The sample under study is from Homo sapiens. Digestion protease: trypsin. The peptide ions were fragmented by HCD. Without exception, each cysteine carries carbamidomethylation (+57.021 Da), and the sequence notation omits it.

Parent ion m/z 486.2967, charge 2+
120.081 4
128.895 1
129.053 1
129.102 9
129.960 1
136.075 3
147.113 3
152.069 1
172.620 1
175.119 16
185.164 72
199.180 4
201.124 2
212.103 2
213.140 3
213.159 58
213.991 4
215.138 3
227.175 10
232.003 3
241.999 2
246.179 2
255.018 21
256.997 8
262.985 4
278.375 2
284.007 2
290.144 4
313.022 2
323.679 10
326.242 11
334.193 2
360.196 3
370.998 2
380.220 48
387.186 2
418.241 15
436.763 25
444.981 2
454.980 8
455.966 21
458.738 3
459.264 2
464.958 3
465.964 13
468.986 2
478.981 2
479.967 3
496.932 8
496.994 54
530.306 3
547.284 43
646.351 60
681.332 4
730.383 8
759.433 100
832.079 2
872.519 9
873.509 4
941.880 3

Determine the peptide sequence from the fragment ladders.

Neutral mass 970.579 Da (precursor m/z 486.2967, 2+).

y series read C-terminus first; origin at water plus a proton (19.018):
y1 175.119: +156.101 = R
y2 290.144: +115.025 = D
y3 418.241: +128.097 = K
y4 547.284: +129.043 = E
y5 646.351: +99.067 = V
y6 759.433: +113.082 = L/I
y7 872.519: +113.086 = L/I
Interval from the last y ion to the full peptide (MH+): 99.07 = V

b-ion ladder, read starting at the N-terminus, from a single proton (1.007):
b2 213.159: +212.152 = maybe L/I + V; order not shown
b3 326.242: +113.083 = L/I

The matched peptide is VLLVEKDR, calculated mass 970.581 Da. Caveat: nothing in these steps tells L from I.

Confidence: 99%
Matched peaks: 175.119 (y1), 185.164 (a2), 199.180 (int LL-CO), 213.159 (b2), 227.175 (int LL), 290.144 (y2), 323.679 (y5 2+), 326.242 (b3), 380.220 (y6 2+), 418.241 (y3), 436.763 (y7 2+), 547.284 (y4), 646.351 (y5), 759.433 (y6), 872.519 (y7)